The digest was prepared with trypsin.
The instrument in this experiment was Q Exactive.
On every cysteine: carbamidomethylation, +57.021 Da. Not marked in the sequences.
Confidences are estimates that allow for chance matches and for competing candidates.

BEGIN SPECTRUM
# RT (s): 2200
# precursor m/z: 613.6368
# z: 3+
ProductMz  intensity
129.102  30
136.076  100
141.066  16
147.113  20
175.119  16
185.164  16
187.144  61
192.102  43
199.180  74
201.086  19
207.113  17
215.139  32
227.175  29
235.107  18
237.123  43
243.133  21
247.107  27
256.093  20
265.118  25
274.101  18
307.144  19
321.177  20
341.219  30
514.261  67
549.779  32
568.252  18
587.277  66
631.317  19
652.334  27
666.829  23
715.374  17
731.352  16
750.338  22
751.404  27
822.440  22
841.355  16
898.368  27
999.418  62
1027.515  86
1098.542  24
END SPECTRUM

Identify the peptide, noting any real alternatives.
YTIEAYAPSQKPEGER
Conf.: confident

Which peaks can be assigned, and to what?
175.119  y1
587.277  y5
715.374  y6
1027.515  y9
514.261  y9^2
549.779  y10^2
631.317  y11^2
666.829  y12^2
731.352  y13^2
265.118  b2
247.107  b2-H2O
237.123  a2
187.144  TI-CO internal
201.086  EA internal
207.113  AY-CO internal
215.139  TI internal
235.107  AY internal
243.133  IE internal
136.076  imm Y

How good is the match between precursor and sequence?
We calculate m/z 613.6355, so the error is +2.1 ppm.

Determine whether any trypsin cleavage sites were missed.
None were missed.